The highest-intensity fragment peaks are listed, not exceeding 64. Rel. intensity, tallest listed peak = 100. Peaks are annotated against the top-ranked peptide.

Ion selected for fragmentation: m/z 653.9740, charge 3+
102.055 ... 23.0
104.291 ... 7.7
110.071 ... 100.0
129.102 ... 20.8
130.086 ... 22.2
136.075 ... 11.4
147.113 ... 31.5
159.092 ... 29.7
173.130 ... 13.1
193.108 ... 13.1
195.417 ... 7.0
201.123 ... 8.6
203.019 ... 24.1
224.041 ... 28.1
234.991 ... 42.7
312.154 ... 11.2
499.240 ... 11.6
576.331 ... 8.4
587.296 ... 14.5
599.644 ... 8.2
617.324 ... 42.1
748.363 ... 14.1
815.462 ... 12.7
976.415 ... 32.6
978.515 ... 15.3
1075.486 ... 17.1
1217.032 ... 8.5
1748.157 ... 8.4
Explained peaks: y1 147.113, y6 617.324, y7 748.363, b5 587.296, b8 976.415, b9 1075.486, y1-H2O 129.102, y1-NH3 130.086, imm(E) 102.055, imm(H) 110.071
Best hit: RLAMDMEEVHMPGTNTK [fairly confident, 90%]
Elemental formula: C80H134N24O27S3 | Monoisotopic mass: 1958.9012 Da | Bond coverage: 6 of 16 | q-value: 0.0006 | From protein: Teichoic acid poly(glycerol phosphate) polymerase (tagF, P13485) | Taxon: Bacillus subtilis | Residues whose order the peaks leave open: R1-D5, M6-E8, P12-T16

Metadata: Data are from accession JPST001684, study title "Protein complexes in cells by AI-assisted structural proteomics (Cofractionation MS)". This one is from Bacillus subtilis subsp. subtilis str. 168. Sample conditions: strain: 168. Proteolysis: trypsin. Instrument = Q Exactive.